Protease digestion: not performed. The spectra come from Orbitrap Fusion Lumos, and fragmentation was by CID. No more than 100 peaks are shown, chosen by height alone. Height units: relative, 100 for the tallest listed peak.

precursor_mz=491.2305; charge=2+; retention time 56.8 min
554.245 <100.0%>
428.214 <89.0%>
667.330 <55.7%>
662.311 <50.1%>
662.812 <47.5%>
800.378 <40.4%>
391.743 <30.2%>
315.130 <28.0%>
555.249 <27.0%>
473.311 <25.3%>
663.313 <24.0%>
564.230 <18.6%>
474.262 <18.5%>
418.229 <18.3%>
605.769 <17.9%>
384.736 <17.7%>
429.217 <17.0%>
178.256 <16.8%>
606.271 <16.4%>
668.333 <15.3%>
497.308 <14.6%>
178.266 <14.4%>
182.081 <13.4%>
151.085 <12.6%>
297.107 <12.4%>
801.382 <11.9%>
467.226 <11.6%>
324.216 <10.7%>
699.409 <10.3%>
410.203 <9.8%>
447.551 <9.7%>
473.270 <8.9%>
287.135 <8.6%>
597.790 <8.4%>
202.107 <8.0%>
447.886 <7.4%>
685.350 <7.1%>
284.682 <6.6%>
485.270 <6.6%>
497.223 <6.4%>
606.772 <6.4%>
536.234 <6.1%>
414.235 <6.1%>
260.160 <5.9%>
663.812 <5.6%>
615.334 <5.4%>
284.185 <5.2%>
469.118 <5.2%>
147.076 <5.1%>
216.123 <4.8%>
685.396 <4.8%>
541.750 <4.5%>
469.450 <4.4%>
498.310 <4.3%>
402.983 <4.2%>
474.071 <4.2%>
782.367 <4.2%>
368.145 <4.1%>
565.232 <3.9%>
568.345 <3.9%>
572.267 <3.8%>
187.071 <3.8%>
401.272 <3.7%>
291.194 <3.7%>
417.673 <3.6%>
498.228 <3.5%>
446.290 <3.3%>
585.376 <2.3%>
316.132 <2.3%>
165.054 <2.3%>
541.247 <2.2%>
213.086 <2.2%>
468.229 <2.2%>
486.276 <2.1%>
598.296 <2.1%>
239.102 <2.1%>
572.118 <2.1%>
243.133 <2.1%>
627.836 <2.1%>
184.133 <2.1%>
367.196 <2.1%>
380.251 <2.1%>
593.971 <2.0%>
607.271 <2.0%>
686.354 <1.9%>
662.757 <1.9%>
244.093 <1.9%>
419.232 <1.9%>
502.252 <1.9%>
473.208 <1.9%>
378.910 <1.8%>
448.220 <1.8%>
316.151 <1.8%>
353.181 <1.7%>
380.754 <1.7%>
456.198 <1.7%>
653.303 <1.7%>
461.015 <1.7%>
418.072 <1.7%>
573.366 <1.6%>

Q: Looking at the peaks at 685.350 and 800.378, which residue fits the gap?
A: The gap comes to 115.028. The residue that fits is aspartate (D), residue mass 115.027.

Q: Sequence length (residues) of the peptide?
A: It contains 10 residues.

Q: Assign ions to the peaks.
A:
mz,ion
182.081,y1
297.107,y2
497.223,y4
554.245,y5
667.330,y6
187.071,b2
244.093,b3
315.130,b4
428.214,b5
572.267,b7
685.350,b8
800.378,b9
536.234,y5-H2O
410.203,b5-H2O
467.226,b6-H2O
782.367,b9-H2O
287.135,a4
316.151,internal SLD
316.132,b4 iso1
429.217,b5 iso1
468.229,b6-H2O iso1
498.228,y4 iso1
555.249,y5 iso1
668.333,y6 iso1
686.354,b8 iso1
801.382,b9 iso1

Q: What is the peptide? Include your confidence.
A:
  GEGAIGSLDY - very strong

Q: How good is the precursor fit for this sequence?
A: Theoretical m/z 491.2298; mass error +1.4 ppm.

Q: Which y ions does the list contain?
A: y1, y2, y4, y5 and y6.

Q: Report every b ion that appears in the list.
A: b2, b3, b4, b5, b7, b8 and b9.

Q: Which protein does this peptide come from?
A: Ubiquitin-conjugating enzyme E2 J1 (UBE2J1, Q9Y385), residues 123 to 132.